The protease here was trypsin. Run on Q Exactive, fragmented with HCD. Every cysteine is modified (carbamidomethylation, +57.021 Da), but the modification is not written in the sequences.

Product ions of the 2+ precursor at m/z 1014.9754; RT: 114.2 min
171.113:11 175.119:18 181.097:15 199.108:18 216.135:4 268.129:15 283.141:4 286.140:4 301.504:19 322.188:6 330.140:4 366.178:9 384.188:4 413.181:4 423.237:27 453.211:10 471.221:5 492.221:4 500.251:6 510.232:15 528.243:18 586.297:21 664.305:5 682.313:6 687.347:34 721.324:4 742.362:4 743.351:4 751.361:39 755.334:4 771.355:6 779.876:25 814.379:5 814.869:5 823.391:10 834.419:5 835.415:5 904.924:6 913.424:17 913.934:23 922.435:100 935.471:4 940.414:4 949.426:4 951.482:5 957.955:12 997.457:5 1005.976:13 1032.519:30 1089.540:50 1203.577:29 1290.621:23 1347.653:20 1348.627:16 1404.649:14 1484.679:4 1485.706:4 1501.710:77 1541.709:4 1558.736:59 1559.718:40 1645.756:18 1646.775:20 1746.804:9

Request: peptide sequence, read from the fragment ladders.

With a charge of 2+, the precursor at m/z 1014.9754 amounts to 2027.936 Da as a neutral molecule.

y ladder from the C-terminus, baseline water + proton = 19.018:
y1 175.119: +156.101 = R
y2 322.188: +147.069 = F
y3 423.237: +101.049 = T
y4 586.297: +163.060 = Y
y5 687.347: +101.050 = T
y6 834.419: +147.072 = F
y7 935.471: +101.052 = T
y8 1032.519: +97.048 = P
y9 1089.540: +57.021 = G
y10 1203.577: +114.037 = N
y11 1290.621: +87.044 = S
y12 1347.653: +57.032 = G
y14 1501.710: +154.057 = perhaps G + P (order unknown)
y15 1558.736: +57.026 = G
y16 1645.756: +87.020 = S
y17 1746.804: +101.048 = T
Whole peptide (MH+) minus the last y ion: 282.14 = an unassigned stretch

The b series goes from the N-terminus, and its starting value is a proton (1.007):
b(n) 283.141: +282.134 = an unassigned stretch
b(n) 384.188: +101.047 = T
b(n) 471.221: +87.033 = S
b(n) 528.243: +57.022 = G
b(n) 682.313: +154.070 = perhaps G + P (order unknown)
b(n) 940.414: +258.101 = tentatively E + E

These singly charged ions give only part of the sequence: [gap 282.134]TSG[gap 154.070]GSNGPTFTYTFR.

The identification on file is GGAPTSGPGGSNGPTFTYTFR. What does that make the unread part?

GGAP accounts for the 282.134 gap (calc. 282.133).
PG accounts for the 154.070 gap (calc. 154.074).
Peptide mass: 2027.934 Da (calculated).

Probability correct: 0.99
Annotation:
171.113 → internal PT-CO
175.119 → y1
181.097 → internal PT-H2O
199.108 → internal PT
268.129 → internal PTS-H2O
283.141 → b4
286.140 → internal PTS
322.188 → y2
366.178 → b5-H2O
384.188 → b5
413.181 → internal PGGSN
423.237 → y3
453.211 → b6-H2O
471.221 → b6
500.251 → a7
510.232 → b7-H2O
528.243 → b7
586.297 → y4
664.305 → b9-H2O
682.313 → b9
687.347 → y5
721.324 → b10-H2O
742.362 → y14-H2O++
751.361 → y14++
771.355 → y15-NH3++
779.876 → y15++
814.379 → y16-H2O++
814.869 → y16-NH3++
823.391 → y16++
834.419 → y6
835.415 → y6 M+1
913.424 → y18-H2O++
913.934 → y18-NH3++
922.435 → y18++
935.471 → y7
940.414 → b12
949.426 → y19-NH3++
957.955 → y19++
1005.976 → parent-H2O++
1032.519 → y8
1089.540 → y9
1203.577 → y10
1290.621 → y11
1347.653 → y12
1404.649 → y13
1484.679 → y14-NH3
1501.710 → y14
1541.709 → y15-NH3
1558.736 → y15
1645.756 → y16
1746.804 → y17